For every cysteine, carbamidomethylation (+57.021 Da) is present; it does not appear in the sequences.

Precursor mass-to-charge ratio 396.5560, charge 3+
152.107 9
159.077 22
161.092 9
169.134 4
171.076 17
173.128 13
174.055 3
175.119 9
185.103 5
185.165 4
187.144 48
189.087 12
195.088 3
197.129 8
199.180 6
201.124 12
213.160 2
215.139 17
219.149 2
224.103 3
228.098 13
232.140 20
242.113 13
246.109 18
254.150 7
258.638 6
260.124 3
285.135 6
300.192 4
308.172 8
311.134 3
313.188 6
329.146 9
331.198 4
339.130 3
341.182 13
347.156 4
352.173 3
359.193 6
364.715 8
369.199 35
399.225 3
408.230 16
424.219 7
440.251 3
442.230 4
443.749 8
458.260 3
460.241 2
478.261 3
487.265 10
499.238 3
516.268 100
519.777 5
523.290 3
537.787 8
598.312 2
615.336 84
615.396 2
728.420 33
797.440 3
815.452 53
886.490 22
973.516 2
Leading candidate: ITSASLVFHGR 0.99
PTMs: none
Mass error: +0.3 ppm
Backbone bonds with an ion: 10 of 10
Neutral mass: 1186.646 Da
Peaks accounted for:
152.107 9 none
159.077 22 int(SA)
161.092 9 int(TS-CO)
169.134 4 none
171.076 17 int(TS-H2O)
173.128 13 int(SL-CO)
174.055 3 none
175.119 9 y1
185.103 5 y3++
185.165 4 int(LV-CO)
187.144 48 a2
189.087 12 int(TS)
195.088 3 int(HG)
197.129 8 b2-H2O
199.180 6 none
201.124 12 int(SL)
213.160 2 int(LV)
215.139 17 b2
219.149 2 none
224.103 3 none
228.098 13 int(SAS-H2O)
232.140 20 y2
242.113 13 int(TSA-H2O)
246.109 18 int(SAS)
254.150 7 none
258.638 6 y4++
260.124 3 int(TSA)
285.135 6 int(FH)
300.192 4 int(SLV)
308.172 8 y5++
311.134 3 none
313.188 6 none
329.146 9 none
331.198 4 none
339.130 3 none
341.182 13 none
347.156 4 int(TSAS)
352.173 3 y3-NH3
359.193 6 int(SASL)
364.715 8 y6++
369.199 35 y3
399.225 3 y7-H2O++
408.230 16 y7++
424.219 7 none
440.251 3 none
442.230 4 b5-H2O
443.749 8 y8++
458.260 3 none
460.241 2 b5
478.261 3 y9-H2O++
487.265 10 y9++
499.238 3 y4-NH3
516.268 100 y4
519.777 5 none
523.290 3 none
537.787 8 y10++
598.312 2 y5-NH3
615.336 84 y5
615.396 2 none
728.420 33 y6
797.440 3 y7-H2O
815.452 53 y7
886.490 22 y8
973.516 2 y9

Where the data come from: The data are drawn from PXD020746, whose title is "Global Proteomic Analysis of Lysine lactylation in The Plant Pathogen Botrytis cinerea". Experimental condition: organism: Botrytis cinerea; strain: B05.10; material: mycelium; genotype: wild type; medium: YEPD; extract: anti-lactyllysine enriched tryptic peptides. Peptides were produced with trypsin as the protease. These are HCD spectra acquired on Q Exactive HF.